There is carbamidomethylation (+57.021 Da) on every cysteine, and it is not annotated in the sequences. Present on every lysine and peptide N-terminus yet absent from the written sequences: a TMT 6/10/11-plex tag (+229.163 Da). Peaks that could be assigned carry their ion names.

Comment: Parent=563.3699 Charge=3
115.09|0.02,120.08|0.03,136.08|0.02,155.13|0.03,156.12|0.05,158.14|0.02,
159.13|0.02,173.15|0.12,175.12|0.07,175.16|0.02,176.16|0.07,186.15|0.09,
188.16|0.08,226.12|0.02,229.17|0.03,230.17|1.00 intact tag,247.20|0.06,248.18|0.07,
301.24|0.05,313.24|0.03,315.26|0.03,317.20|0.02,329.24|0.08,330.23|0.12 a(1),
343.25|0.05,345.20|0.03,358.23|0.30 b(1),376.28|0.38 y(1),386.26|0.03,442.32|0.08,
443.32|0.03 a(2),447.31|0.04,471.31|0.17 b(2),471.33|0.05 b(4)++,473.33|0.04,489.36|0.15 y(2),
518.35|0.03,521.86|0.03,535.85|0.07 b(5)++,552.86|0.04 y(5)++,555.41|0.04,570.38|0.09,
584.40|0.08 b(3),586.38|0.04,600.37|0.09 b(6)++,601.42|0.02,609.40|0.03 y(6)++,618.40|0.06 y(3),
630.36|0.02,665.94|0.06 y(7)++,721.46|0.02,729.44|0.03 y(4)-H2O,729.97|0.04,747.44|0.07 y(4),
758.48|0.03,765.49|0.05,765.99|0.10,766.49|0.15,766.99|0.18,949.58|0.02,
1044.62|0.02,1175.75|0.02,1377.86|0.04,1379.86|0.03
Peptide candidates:
1. QLLKEELK	very high, 99%
Mods: only the fixed ones
Formula: C69[13C]12H141N14[15N]3O20
Calculated monoisotopic mass: 1687.0852 Da
Error: +1.6 ppm
Source protein: Small ribosomal subunit protein uS14c (rps14, Q4G393)
Residues: 25-32
Measured neutral mass: 1687.088 Da
Stretches of unproven order: none

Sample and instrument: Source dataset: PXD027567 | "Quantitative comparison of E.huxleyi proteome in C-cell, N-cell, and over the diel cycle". The sample was obtained from Emiliania huxleyi. Protease: trypsin. For these measurements the instrument was Q Exactive HF and fragmentation was done by HCD.